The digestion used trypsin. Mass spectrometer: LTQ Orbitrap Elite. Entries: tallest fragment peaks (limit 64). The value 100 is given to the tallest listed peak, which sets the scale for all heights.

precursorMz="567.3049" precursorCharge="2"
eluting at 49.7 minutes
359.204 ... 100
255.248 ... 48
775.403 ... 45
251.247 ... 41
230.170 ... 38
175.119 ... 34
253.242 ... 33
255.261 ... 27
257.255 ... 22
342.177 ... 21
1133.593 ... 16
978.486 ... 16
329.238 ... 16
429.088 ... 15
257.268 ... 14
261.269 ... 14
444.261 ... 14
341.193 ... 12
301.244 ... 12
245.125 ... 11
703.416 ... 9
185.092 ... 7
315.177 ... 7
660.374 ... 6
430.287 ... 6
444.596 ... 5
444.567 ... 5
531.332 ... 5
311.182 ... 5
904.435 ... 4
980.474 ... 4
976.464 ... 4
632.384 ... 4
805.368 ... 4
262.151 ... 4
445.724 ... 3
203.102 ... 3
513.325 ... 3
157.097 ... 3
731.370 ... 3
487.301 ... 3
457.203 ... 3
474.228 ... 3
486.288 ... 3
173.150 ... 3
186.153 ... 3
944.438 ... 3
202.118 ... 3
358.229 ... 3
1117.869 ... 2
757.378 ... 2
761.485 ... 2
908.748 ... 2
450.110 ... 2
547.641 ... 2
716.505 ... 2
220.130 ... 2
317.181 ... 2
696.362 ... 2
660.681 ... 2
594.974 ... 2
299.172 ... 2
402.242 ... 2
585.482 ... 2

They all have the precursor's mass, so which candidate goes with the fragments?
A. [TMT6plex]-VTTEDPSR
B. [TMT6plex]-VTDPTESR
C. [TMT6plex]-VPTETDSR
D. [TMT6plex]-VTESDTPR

A
Number of matched b and y ions: 10 for A, 5 for B, 4 for C and 4 for D.

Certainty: confident
Fragment annotation: 157.097 -> internal PS-CO, 175.119 -> y1, 185.092 -> internal PS, 203.102 -> internal TT, 230.170 -> whole tag, 245.125 -> y2-NH3, 262.151 -> y2, 301.244 -> a1, 329.238 -> b1, 341.193 -> y3-H2O, 342.177 -> y3-NH3, 359.204 -> y3, 430.287 -> b2, 457.203 -> y4-NH3, 474.228 -> y4, 513.325 -> b3-H2O, 531.332 -> b3, 632.384 -> a4, 660.374 -> b4, 775.403 -> b5, 805.368 -> y7, 1133.593 -> prec